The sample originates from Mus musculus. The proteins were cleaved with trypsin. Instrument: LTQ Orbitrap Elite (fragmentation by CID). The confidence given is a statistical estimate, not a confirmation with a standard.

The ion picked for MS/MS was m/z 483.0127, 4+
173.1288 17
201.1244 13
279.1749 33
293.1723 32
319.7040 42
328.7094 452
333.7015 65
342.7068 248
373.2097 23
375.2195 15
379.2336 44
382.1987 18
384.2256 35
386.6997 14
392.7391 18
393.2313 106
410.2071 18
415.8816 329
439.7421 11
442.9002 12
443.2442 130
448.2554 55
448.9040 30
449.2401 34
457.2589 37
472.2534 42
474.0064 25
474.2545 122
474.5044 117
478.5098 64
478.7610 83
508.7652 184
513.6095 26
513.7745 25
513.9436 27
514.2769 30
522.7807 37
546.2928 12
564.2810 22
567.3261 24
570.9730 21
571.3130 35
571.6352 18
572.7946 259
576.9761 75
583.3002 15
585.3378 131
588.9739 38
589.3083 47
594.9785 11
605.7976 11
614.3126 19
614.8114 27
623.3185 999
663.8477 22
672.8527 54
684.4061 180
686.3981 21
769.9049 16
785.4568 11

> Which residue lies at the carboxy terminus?
It is lysine (K).

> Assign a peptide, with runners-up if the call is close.
SIRDLVTQMINREPEK
Confidence: almost certain, 99%

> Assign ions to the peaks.
y3 373.2097; y6++ 386.6997; y7++ 443.2442; y8++ 508.7652; y9++ 572.7946; y9+++ 382.1987; y10++ 623.3185; y10+++ 415.8816; y11++ 672.8527; y11+++ 448.9040; y14+++ 576.9761; b2 201.1244; b4 472.2534; b5 585.3378; b5++ 293.1723; b6 684.4061; b6++ 342.7068; b7 785.4568; b7++ 393.2313; b8++ 457.2589; b9++ 522.7807; b15+++ 594.9785; y9-NH3++ 564.2810; y10-H2O++ 614.3126; y10-NH3++ 614.8114; y11-H2O++ 663.8477; b5-H2O 567.3261; b6-H2O++ 333.7015; b7-H2O++ 384.2256; b8-H2O++ 448.2554; b9-H2O++ 513.7745; b13-H2O++ 769.9049; a2 173.1288; precursor-H2O++++ 478.5098; precursor-NH3++++ 478.7610; y11+++ isotope 449.2401; b9-H2O++ isotope 514.2769

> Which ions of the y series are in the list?
y3, y6, y7, y8, y9, y10, y11 and y14.

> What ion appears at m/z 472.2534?
The identity of the m/z 472.2534 peak is b4: the first 4 residues (SIRD), charge 1+.

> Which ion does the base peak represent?
m/z 623.3185 corresponds to y10++, i.e. the last 10 residues (TQMINREPEK), charge 2+.